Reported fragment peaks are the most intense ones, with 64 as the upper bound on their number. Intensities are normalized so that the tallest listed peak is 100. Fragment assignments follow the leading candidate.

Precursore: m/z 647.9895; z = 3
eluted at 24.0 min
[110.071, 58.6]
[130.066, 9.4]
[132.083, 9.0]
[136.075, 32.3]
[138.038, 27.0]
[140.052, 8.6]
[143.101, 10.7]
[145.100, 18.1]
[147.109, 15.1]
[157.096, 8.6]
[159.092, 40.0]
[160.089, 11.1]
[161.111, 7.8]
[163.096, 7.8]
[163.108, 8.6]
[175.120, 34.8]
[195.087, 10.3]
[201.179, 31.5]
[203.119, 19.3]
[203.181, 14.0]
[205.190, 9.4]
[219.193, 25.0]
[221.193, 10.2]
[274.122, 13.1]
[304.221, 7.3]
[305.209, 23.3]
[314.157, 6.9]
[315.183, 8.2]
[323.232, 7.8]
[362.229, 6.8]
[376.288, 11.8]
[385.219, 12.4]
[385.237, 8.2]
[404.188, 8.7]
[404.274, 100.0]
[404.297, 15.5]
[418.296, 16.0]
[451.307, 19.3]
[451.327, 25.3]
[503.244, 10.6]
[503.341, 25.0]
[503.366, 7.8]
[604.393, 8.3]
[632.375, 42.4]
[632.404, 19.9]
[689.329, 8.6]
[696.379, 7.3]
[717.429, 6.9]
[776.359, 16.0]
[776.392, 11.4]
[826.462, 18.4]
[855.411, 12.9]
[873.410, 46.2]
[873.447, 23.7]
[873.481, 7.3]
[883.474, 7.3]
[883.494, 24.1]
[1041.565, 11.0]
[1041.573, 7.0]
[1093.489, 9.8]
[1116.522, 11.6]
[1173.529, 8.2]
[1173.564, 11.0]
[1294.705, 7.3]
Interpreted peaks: 110.071 imm. H | 159.092 imm. W | 175.120 y1 | 195.087 internal HG | 305.209 whole tag | 376.288 a1 | 385.219 b4^2+ | 404.188 y3 | 404.274 b1 | 503.244 y4 | 503.341 b2 | 604.393 a3 | 632.404 b3 | 689.329 y5 | 776.359 y6 | 826.462 b5 | 855.411 y7-H2O | 873.410 y7 | 883.494 b6 | 1116.522 y9 | 1173.529 y10
Best match: [iTRAQ8plex]-VVEHGGWPSWVNDR - 99%
Calculated monoisotopic mass: 1940.9800 Da; Protein match: Dipeptidylpeptidase IV N-terminal domain-containing protein (Ahy_A08g038268, A0A445BT13); Location: 253-266; Neutral mass: 1940.947 Da; Residues the ladder does not order: N12-D13

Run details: The biological material was derived from Arachis hypogaea. Sample details: run type: fraction series; material: shell; extract: high-pH reversed-phase peptide fraction; itraq channels: mixed treatment conditions. The protease used was trypsin. The peptides were measured on TripleTOF 5600.